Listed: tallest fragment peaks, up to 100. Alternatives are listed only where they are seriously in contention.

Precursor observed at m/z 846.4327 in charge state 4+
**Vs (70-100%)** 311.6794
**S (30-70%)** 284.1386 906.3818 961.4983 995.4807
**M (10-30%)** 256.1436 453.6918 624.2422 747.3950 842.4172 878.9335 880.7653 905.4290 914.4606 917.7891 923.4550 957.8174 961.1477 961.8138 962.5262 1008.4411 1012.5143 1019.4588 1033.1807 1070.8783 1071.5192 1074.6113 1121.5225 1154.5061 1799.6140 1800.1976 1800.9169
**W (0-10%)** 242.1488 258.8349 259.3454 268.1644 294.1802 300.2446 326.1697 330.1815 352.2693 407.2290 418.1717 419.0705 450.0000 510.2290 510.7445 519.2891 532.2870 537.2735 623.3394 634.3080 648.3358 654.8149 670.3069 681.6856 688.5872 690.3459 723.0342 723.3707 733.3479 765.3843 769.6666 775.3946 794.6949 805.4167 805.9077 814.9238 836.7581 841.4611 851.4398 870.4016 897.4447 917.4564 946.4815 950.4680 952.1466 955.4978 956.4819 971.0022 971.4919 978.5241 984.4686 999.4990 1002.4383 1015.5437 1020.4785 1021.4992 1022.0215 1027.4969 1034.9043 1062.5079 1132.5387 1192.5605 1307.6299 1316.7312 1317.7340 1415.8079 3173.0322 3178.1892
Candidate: DIPWPEGEEKLSDNAQSAVEILLTIDDTKR (confidence 0.90)
Chemical formula: C147H236N38O53 | Calculated monoisotopic mass: 3381.6940 Da | Precursor error: +2.3 ppm | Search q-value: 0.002 | Protein: Serine/threonine-protein kinase greatwall (MASTL, Q96GX5) | Observed mass: 3381.702 Da | Order taken from the database: D1-P3, P5-Q16, S17-A18, E20-I21, L22-T24, D27-R30
Peaks accounted for: b3 (326.1697), y4 (519.2891), y5 (634.3080), y6 (747.3950), b16^2 (905.4290), b8-18 (906.3818), y26^3 (957.8174), b18^2 (984.4686), y9 (1074.6113), y11 (1316.7312), y11+i (1317.7340), y12 (1415.8079)

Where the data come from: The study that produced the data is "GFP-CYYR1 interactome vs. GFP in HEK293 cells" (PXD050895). Sample source (organism): Homo sapiens. Conditions of this sample: strain: HEK293; material: cell lysate; extract: GFP-Trap affinity pull-down. Protease used: trypsin. Measured on Q Exactive HF-X (HCD).